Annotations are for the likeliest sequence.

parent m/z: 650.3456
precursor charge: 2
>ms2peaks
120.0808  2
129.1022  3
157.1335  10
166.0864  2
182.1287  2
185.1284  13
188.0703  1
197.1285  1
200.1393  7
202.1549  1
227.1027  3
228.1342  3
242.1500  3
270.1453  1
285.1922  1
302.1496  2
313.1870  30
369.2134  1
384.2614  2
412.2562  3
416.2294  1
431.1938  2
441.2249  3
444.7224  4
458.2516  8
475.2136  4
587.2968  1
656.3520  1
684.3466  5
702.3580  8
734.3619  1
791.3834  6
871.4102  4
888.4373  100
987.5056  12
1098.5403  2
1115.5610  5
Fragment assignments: y3 at 431.1938; y4 at 587.2968; y5 at 734.3619; y6 at 791.3834; y7 at 888.4373; y7^2 at 444.7224; y8 at 987.5056; y9 at 1115.5610; b2 at 185.1284; b3 at 313.1870; b4 at 412.2562; y7-NH3 at 871.4102; y9-NH3 at 1098.5403; a2 at 157.1335; a3 at 285.1922; a4 at 384.2614; int. VP at 197.1285; int. QV-CO at 200.1393; int. PE at 227.1027; int. QV at 228.1342; int. LQ at 242.1500; int. PGF at 302.1496; int. PGFR at 458.2516; int. PGFRPE at 684.3466; immonium F at 120.0808
Leading candidate: ALQVPGFRPEW
P(correct): 99%
Modifications: none; Chemical formula: C62H90N16O15; Calculated monoisotopic mass: 1298.6772 Da; Explained intensity: 89%; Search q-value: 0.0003; Observed mass: 1298.677 Da; Order taken from the database: A1-L2, P9-W11

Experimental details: Sampled organism(s): Caenorhabditis elegans. Experimental condition: strain: syp-4::ha(ie29); gfp::cosa-1(meIs8); genotype: HA-tagged SYP-4, GFP-tagged COSA-1; material: meiotic nuclei from germline; time: young adult (48 hours after L1); medium: peptone-enriched nematode growth medium with E. coli OP50; treatment: bait: anti-HA antibody (SYP-4::HA); extract: anti-HA immunoprecipitation, in-gel digestion. Digest: chymotrypsin.